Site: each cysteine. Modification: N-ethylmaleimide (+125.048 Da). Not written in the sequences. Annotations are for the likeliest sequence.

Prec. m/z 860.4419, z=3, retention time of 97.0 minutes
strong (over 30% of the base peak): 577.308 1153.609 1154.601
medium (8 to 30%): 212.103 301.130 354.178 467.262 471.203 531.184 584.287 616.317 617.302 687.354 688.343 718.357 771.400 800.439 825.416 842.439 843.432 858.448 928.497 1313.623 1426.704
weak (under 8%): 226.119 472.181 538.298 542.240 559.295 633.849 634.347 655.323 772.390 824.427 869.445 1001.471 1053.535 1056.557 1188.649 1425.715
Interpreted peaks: 559.295 y5 | 616.317 y6 | 687.354 y7 | 800.439 y8 | 928.497 y9 | 1056.557 y11 | 1153.609 y12 | 577.308 y12++ | 633.849 y13++ | 869.445 y17++ | 771.400 b8 | 842.439 b9 | 1053.535 b11 | 1313.623 b13 | 1426.704 b14 | 824.427 b9-H2O | 825.416 b9-NH3 | 212.103 internal PN | 226.119 internal PGA | 354.178 internal AAPN | 467.262 internal PGAQI | 538.298 internal PGAQIA | 634.347 y13++ 13C
Hits:
* AITGQQTAAPNMQ[+0.9840]IPGAQIAGGAQQR [likely, 75%]
* AITGQQTAAPN[+0.9840]MQIPGAQIAGGAQQR [long shot, 10%]
The fragments leave the site open.
Species: Drosophila melanogaster
Measured neutral mass: 2578.304 Da

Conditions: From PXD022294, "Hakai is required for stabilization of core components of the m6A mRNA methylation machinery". Sampled organism(s): Drosophila melanogaster. The proteins were cleaved with trypsin. Acquisition details: instrument Q Exactive Plus, fragmentation HCD.